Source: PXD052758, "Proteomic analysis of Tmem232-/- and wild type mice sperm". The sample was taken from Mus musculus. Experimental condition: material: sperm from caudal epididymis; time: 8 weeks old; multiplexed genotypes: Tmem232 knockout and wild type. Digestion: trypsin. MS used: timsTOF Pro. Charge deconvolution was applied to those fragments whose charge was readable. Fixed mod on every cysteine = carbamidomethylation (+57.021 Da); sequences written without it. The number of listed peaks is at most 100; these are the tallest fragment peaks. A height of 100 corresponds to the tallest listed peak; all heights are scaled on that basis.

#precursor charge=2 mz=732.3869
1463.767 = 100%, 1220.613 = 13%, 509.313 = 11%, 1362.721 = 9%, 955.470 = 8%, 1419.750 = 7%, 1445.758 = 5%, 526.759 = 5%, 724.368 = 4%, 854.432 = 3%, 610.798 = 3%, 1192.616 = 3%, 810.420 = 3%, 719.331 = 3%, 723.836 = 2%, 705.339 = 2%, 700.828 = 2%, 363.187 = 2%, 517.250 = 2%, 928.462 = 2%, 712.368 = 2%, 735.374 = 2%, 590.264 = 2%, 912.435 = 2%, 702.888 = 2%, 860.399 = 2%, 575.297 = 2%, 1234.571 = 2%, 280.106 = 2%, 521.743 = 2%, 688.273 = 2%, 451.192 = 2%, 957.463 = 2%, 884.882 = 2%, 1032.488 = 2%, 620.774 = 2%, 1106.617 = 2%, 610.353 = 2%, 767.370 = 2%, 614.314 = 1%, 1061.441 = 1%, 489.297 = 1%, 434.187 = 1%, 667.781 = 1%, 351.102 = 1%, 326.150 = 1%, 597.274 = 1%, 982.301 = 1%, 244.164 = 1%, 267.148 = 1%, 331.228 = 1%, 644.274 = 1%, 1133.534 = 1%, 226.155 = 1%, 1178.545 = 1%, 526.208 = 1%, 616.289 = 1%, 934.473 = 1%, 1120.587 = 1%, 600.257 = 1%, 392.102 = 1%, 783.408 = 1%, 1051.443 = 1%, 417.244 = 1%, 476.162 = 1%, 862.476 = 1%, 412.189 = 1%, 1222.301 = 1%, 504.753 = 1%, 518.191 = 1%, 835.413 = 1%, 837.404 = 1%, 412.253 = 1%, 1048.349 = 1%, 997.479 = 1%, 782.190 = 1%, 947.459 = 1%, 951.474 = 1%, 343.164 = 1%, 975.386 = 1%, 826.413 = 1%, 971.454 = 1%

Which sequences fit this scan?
{"TPCERPITPPAPK": "very strong, 99%"}

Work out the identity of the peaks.
226.155: y2-H2O; 244.164: y2; 412.253: y4; 509.313: y5; 526.759: b9^2; 575.297: b10^2; 610.353: y6; 610.798: b11^2; 616.289: a5; 644.274: b5; 837.404: b7-NH3; 854.432: b7; 955.470: b8; 1192.616: a11; 1220.613: b11; 1362.721: y12; 1463.767: parent

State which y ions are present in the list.
y2, y4, y5, y6 and y12.